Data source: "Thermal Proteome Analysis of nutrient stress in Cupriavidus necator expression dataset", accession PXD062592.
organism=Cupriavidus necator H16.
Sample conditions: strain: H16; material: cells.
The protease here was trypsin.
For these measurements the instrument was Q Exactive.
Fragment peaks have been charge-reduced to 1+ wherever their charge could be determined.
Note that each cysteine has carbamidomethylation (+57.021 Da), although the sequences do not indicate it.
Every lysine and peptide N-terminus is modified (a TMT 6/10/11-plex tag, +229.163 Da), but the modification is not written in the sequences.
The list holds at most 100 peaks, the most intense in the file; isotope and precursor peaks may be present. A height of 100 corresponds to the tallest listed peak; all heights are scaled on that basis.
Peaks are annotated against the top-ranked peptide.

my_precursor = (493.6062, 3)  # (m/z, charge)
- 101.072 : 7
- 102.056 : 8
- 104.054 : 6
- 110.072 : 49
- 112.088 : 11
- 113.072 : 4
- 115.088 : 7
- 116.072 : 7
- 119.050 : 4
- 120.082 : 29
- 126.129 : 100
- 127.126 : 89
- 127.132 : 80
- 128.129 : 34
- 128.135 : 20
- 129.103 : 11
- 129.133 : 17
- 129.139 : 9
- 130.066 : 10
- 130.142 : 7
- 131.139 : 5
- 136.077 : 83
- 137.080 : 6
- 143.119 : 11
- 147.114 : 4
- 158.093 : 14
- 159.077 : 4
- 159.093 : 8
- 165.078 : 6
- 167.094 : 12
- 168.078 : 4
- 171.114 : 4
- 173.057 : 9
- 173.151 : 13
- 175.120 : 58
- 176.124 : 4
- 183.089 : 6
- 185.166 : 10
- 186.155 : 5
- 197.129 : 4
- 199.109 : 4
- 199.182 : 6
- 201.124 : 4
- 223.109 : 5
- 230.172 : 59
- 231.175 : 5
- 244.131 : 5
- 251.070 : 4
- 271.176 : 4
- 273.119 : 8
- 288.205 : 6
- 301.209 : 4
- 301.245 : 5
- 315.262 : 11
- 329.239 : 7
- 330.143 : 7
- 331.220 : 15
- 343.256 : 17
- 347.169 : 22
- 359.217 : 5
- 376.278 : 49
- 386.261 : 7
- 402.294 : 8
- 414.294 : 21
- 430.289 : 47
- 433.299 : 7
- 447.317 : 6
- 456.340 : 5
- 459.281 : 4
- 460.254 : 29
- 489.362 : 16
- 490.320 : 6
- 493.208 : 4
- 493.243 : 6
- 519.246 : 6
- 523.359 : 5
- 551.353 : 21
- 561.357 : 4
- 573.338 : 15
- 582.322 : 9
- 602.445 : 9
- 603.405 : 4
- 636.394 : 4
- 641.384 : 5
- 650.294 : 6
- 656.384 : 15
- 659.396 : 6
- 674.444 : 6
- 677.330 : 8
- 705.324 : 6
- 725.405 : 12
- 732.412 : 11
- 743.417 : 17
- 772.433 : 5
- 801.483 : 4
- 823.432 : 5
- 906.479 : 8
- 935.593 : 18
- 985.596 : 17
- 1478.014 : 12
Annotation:
- y1, 175.120
- y3, 347.169
- y4, 460.254
- y5, 573.338
- y7, 823.432
- b1, 331.220
- b2, 430.289
- b4, 656.384
- b5, 743.417
- b6, 906.479
- y1-NH3, 158.093
- y2-NH3, 273.119
- y3-NH3, 330.143
- b5-H2O, 725.405
- a2, 402.294
- imm(E), 102.056
- imm(R-NH3), 112.088
- imm(Y), 136.077
- whole tag, 230.172
- reporter, 126.129
- reporter, 127.126
- reporter, 127.132
- reporter, 128.129
- reporter, 128.135
- reporter, 129.133
- reporter, 129.139
- reporter, 130.142
- reporter, 131.139
- imm(Y) isotope, 137.080
- y1 isotope, 176.124
- whole tag isotope, 231.175
Shortlist:
1) TVPESYLLGDR, probability 0.99
Chemical formula: C63[13C]4H108N15[15N]O21
Precursor mass error: -0.8 ppm
Matched intensity: 57%
Observed mass: 1477.797 Da
Order not fixed by the main ion series: P3-E4, G9-D10